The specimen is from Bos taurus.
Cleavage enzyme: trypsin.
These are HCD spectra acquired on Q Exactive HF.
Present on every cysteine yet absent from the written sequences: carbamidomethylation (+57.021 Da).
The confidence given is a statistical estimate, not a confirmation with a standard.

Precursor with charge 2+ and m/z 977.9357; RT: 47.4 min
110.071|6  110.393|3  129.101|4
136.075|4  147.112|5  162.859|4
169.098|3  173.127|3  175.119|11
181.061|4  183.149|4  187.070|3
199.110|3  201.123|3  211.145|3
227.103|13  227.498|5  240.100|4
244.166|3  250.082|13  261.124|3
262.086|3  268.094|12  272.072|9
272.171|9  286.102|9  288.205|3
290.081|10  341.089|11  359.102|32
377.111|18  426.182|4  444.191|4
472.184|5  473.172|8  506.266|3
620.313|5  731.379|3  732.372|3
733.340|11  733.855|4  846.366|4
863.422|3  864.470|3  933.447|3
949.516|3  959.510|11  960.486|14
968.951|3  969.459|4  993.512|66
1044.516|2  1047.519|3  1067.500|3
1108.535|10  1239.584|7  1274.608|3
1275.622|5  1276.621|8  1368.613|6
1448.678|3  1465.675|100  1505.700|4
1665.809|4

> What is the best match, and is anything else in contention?
ECSIPEMDPYLNAYPR (prob. 99%)

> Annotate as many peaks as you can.
y1+ = 175.119; y2+ = 272.171; y4+ = 506.266; y5+ = 620.313; y8+ = 993.512; y9+ = 1108.535; y10+ = 1239.584; y11+ = 1368.613; y12+ = 1465.675; y12++ = 733.340; b2+ = 290.081; b3+ = 377.111; b2-H2O+ = 272.072; b3-H2O+ = 359.102; b4-H2O+ = 472.184; a2+ = 262.086; int SI-CO = 173.127; int IP-CO = 183.149; int SI = 201.123; int IP = 211.145; int PE = 227.103; int PY = 261.124; int PEMD = 473.172; Y immonium = 136.075

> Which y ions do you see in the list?
y1, y2, y4, y5, y8, y9, y10, y11 and y12.

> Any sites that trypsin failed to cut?
Missed cleavages: none.